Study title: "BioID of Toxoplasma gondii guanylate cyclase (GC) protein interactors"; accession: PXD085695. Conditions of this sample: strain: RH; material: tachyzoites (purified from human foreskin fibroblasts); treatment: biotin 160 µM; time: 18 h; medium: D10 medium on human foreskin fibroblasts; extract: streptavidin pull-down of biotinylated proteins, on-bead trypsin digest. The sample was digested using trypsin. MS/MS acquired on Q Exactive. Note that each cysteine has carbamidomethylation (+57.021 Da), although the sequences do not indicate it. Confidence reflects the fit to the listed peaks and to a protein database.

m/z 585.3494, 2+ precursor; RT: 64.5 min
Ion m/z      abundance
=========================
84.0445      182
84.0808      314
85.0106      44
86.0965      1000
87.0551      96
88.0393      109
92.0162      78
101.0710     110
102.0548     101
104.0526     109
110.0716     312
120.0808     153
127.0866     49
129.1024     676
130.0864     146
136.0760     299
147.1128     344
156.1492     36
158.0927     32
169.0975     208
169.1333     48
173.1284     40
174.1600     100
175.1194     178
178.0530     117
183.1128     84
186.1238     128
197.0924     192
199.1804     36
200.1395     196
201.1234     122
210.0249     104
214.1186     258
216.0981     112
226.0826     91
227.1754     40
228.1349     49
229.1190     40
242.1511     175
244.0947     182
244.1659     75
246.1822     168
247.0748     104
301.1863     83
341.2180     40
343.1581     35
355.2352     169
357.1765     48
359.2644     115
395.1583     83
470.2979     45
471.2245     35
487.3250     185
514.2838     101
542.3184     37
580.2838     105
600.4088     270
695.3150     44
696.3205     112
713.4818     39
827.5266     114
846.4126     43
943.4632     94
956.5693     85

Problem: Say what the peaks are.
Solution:
y1 +K	147.1128
y2 +V	246.1822
y3 +I	359.2644
y4 +Q	487.3250
y5 +I	600.4088
y6 +L	713.4818
y7 +N	827.5266
y8 +E	956.5693
b2 +VN	214.1186
b3 +E	343.1581
y1-H2O	129.1024
y1-NH3	130.0864
y4-NH3	470.2979
b2-NH3	197.0924
a2	186.1238
int NLI	341.2180
int LIQ	355.2352
int ENL	357.1765
imm(E-H2O)	84.0445
imm(K-NH3)	84.0808
imm(L/I)	86.0965
imm(N)	87.0551
imm(Q)	101.0710
imm(E)	102.0548

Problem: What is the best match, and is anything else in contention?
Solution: VNENLIQIVK 0.99